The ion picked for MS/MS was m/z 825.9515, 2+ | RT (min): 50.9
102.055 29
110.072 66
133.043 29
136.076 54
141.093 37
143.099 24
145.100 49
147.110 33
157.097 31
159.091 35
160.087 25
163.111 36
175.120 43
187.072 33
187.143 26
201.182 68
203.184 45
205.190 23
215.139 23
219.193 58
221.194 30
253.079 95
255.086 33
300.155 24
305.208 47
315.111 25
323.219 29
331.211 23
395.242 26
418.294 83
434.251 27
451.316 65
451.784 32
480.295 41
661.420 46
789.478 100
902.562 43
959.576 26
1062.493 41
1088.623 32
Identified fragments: 418.294 (b(1) +(+304.21)-L) | 661.420 (b(4) +SGV) | 789.478 (b(5) +Q) | 902.562 (b(6) +L) | 959.576 (b(7) +G) | 1088.623 (b(8) +E) | 300.155 (internal LGE) | 102.055 (immonium E) | 133.043 (immonium C(cam))
Putative peptide: (+304.21)-LSGVQLGEAC(+57.02)TIV
Posterior probability: 99%
Elemental formula: C64[13C]7H123N18[15N]O23S
Monoisotopic mass: 1649.8965 Da
Mass error: -4.9 ppm
Backbone bonds with an ion: 6 of 12
Termini: one end was not made by the enzyme

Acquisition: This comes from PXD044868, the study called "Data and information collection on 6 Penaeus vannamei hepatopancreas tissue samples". The material is from Penaeus vannamei. The sample: material: hepatopancreas; treatment: white spot syndrome virus infection; time: 12 h post infection. The digesting enzyme was trypsin. Mass spectrometer: Q Exactive HF.